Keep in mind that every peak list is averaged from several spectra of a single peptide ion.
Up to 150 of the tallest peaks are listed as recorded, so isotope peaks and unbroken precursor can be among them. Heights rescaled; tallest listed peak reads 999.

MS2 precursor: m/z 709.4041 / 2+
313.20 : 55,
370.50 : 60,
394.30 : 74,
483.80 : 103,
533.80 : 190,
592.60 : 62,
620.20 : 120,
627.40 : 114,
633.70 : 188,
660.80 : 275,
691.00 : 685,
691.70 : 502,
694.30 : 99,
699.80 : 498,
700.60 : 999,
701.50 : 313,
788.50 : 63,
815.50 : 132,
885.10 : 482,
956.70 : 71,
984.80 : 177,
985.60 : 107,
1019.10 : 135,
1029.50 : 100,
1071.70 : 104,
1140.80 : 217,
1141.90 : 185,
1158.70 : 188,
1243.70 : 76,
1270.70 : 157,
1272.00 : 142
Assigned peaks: 984.80 (b9) | 1071.70 (b10 +S) | 1158.70 (b11 +S) | 1272.00 (b12 +L) | 788.50 (y8-NH3) | 394.30 (y8-H2O(2+)) | 370.50 (b7-H2O(2+)) | 1140.80 (b11-H2O) | 956.70 (a9) | 1141.90 (b11-H2O iso1)
Match: RLETLSGQVSSLK - 99%
Formula: C60H108N18O21
Backbone bonds with an ion: 4 of 12
Species: Schizosaccharomyces pombe

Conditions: Organism: Schizosaccharomyces pombe. Fragmentation technique: CID. Fragment tolerance: 0.5 m/z.